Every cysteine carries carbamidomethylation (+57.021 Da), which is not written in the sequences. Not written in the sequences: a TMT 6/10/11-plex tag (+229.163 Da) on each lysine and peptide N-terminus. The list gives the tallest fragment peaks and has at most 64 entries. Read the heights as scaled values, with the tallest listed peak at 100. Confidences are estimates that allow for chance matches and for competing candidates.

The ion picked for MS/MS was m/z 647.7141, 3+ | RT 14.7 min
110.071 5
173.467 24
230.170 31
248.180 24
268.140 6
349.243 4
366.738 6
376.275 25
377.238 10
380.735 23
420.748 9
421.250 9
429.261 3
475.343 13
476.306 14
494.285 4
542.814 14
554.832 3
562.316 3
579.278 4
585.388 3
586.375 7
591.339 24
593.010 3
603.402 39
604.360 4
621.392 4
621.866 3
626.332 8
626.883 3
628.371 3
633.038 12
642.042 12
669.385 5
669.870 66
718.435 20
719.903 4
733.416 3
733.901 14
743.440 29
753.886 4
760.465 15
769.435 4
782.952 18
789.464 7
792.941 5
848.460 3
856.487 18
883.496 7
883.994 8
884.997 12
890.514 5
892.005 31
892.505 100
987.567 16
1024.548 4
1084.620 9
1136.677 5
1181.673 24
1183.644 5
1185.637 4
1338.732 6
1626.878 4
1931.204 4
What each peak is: 376.275: y1 +K, 475.343: y2 +V, 603.402: y3 +Q, 718.435: y4 +D, 789.464: y5 +A, 890.514: y6 +T, 987.567: y7 +P, 494.285: y7^2, 1084.620: y8 +P, 542.814: y8^2, 1181.673: y9 +P, 591.339: y9^2, 669.385: y10^2 +R, 733.416: y11^2 +Q, 782.952: y12^2 +V, 377.238: b1 +F, 476.306: b2 +V, 604.360: b3 +Q, 760.465: b4 +R, 380.735: b4^2, 429.261: b5^2 +P, 1338.732: b10, 669.870: b10^2, 733.901: b11^2 +Q, 585.388: y3-H2O, 586.375: y3-NH3, 743.440: b4-NH3, 420.748: b5-NH3^2, 349.243: a1, 642.042: precursor-NH3^3, 579.278: internal-PPPTAD, 230.170: cleaved tag, 421.250: b5-NH3^2 iso1
Assignment: FVQRPPPTADQVK
Match confidence: 99%
Alternative assignments: none
Formula: C83[13C]8H147N21[15N]2O23 | Theoretical neutral mass: 1940.1249 Da | Bonds covered: 12 of 12 | Taxon: Chaetomium thermophilum | Observed mass: 1940.120 Da | Residues whose order the peaks leave open: none

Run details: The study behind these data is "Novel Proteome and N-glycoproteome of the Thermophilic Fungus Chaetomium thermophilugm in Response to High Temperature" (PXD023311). Species of origin: Thermochaetoides thermophila. Peptides were generated by digestion with trypsin. Setup: Q Exactive Plus, HCD.